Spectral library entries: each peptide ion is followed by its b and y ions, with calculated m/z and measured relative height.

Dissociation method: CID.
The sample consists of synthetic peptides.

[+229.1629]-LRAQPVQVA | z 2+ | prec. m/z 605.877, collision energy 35
317.182; 10 = y3,
349.729; 20 = b4^2,
398.256; 20 = b5^2,
447.790; 140 = b6^2,
499.355; 20 = b2,
511.819; 999 = b7^2,
513.303; 50 = y5,
561.353; 460 = b8^2,
570.393; 80 = b3,
698.451; 100 = b4,
868.500; 10 = y8,
894.572; 90 = b6,
1022.631; 70 = b7

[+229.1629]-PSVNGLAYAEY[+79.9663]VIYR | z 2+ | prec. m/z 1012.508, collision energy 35
327.223; 40 = b1,
338.182; 90 = y2,
414.255; 230 = b2,
451.266; 140 = y3,
497.226; 10 = y7^2,
513.323; 230 = b3,
550.335; 90 = y4,
627.366; 460 = b4,
684.388; 410 = b5,
699.329; 170 = y11^2,
756.350; 50 = y12^2,
793.364; 500 = y5,
797.472; 729 = b6,
805.884; 40 = y13^2,
849.400; 90 = y14^2,
868.509; 999 = b7,
922.407; 170 = y6,
993.444; 500 = y7,
1031.572; 430 = b8,
1102.609; 350 = b9,
1156.507; 739 = y8,
1227.545; 739 = y9,
1231.652; 450 = b10,
1340.629; 260 = y10,
1397.650; 799 = y11,
1474.682; 130 = b11,
1511.693; 400 = y12,
1573.750; 190 = b12,
1610.761; 130 = y13,
1686.834; 190 = b13,
1697.793; 110 = y14,
1849.897; 250 = b14

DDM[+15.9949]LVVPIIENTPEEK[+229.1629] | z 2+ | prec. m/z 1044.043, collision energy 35
376.276; 280 = y1,
378.097; 40 = b3,
491.181; 80 = b4,
505.318; 40 = y2,
590.249; 160 = b5,
594.819; 10 = y8^2,
634.361; 20 = y3,
651.361; 20 = y9^2,
689.317; 270 = b6,
699.888; 769 = y10^2,
731.414; 200 = y4,
749.422; 210 = y11^2,
786.370; 60 = b7,
798.956; 60 = y12^2,
832.461; 120 = y5,
855.498; 40 = y13^2,
899.454; 70 = b8,
929.016; 70 = y14^2,
946.504; 140 = y6,
986.529; 100 = y15^2,
1012.538; 769 = b9,
1075.547; 130 = y7,
1141.581; 70 = b10,
1188.631; 90 = y8,
1255.624; 70 = b11,
1301.715; 90 = y9,
1356.672; 90 = b12,
1398.768; 999 = y10,
1453.724; 30 = b13,
1497.836; 220 = y11,
1582.767; 20 = b14,
1596.905; 50 = y12,
1709.989; 40 = y13,
1711.809; 50 = b15,
1857.024; 20 = y14